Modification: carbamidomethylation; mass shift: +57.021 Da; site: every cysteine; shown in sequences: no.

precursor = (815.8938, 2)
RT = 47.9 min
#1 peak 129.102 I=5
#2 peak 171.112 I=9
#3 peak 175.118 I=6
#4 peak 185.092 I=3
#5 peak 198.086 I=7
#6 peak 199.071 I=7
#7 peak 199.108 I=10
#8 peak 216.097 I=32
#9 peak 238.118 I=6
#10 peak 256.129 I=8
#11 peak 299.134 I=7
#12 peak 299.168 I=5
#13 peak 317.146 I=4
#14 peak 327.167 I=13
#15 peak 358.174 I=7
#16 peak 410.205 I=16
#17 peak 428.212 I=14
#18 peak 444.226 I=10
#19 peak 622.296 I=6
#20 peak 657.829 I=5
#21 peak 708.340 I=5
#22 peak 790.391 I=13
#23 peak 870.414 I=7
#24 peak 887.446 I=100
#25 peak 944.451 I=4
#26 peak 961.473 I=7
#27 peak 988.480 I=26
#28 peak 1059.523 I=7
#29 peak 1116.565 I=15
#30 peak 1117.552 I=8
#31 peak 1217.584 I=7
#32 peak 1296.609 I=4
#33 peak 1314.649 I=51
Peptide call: NTTPTGATPPAGMASTR
Probability: 0.99
Runners-up: none close
Elemental formula: C66H111N21O25S
Mass error: -3.1 ppm
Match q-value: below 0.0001
Organism: Rattus norvegicus
Residues whose order the peaks leave open: N1-T2, P10-A11, G12-T16
Assigned peaks:
#1 peak 129.102 I=5 "n/a"
#2 peak 171.112 I=9 "internal TP-CO"
#3 peak 175.118 I=6 "y(1)"
#4 peak 185.092 I=3 "n/a"
#5 peak 198.086 I=7 "b(2)-H2O"
#6 peak 199.071 I=7 "b(2)-NH3"
#7 peak 199.108 I=10 "internal TP"
#8 peak 216.097 I=32 "b(2)"
#9 peak 238.118 I=6 "internal PTG-H2O"
#10 peak 256.129 I=8 "internal PTG"
#11 peak 299.134 I=7 "b(3)-H2O"
#12 peak 299.168 I=5 "n/a"
#13 peak 317.146 I=4 "b(3)"
#14 peak 327.167 I=13 "internal PTGA"
#15 peak 358.174 I=7 "n/a"
#16 peak 410.205 I=16 "n/a"
#17 peak 428.212 I=14 "internal PTGAT"
#18 peak 444.226 I=10 "y(9)^2+"
#19 peak 622.296 I=6 "y(6)"
#20 peak 657.829 I=5 "y(14)^2+"
#21 peak 708.340 I=5 "y(15)^2+"
#22 peak 790.391 I=13 "y(8)"
#23 peak 870.414 I=7 "y(9)-NH3"
#24 peak 887.446 I=100 "y(9)"
#25 peak 944.451 I=4 "n/a"
#26 peak 961.473 I=7 "n/a"
#27 peak 988.480 I=26 "y(10)"
#28 peak 1059.523 I=7 "y(11)"
#29 peak 1116.565 I=15 "y(12)"
#30 peak 1117.552 I=8 "n/a"
#31 peak 1217.584 I=7 "y(13)"
#32 peak 1296.609 I=4 "n/a"
#33 peak 1314.649 I=51 "y(14)"

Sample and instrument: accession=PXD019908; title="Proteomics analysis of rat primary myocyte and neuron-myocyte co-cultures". Origin (species): Rattus norvegicus. Protease for the digest: trypsin. Which instrument? Q Exactive.